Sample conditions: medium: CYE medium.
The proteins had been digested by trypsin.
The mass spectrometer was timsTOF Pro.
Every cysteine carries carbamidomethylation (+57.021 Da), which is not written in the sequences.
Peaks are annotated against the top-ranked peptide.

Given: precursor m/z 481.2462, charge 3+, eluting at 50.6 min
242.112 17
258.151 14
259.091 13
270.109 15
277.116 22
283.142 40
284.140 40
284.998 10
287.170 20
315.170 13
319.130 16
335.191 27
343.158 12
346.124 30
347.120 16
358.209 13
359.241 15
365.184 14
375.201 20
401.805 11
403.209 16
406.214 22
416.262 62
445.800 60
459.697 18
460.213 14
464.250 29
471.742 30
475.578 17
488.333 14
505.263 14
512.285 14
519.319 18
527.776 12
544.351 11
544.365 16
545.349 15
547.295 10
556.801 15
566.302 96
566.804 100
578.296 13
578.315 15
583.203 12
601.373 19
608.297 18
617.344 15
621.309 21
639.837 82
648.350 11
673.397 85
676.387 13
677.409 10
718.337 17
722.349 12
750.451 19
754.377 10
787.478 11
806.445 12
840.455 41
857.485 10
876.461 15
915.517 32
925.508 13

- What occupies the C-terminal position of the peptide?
  Arginine [R].

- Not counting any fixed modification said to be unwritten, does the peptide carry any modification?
  No, there is none to report.

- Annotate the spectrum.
  y3 359.241; y4 416.262; y5 544.351; y6 673.397; y8 915.517; y10++ 566.302; y11++ 639.837; a2 283.142; prec-NH3+++ 475.578; internal SEE 346.124; y10++ iso1 566.804

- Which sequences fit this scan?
  YFSEELEKGLAR
Estimated confidence: high, 99%
Other contenders: none in contention

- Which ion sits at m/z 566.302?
  m/z: 566.302 | Ion: y10++ | Description: the last 10 residues (SEELEKGLAR), charge 2+

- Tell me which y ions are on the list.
  y3, y4, y5, y6, y8, y10 and y11.

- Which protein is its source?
  Ribosomal subunit interface protein (SAMN05444388_101605, A0A1M5GXE8), residues 20 to 31; the same sequence is also encoded elsewhere (other genes: 1).

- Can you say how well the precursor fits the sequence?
  We calculate m/z 481.2489, so the error is -5.6 ppm.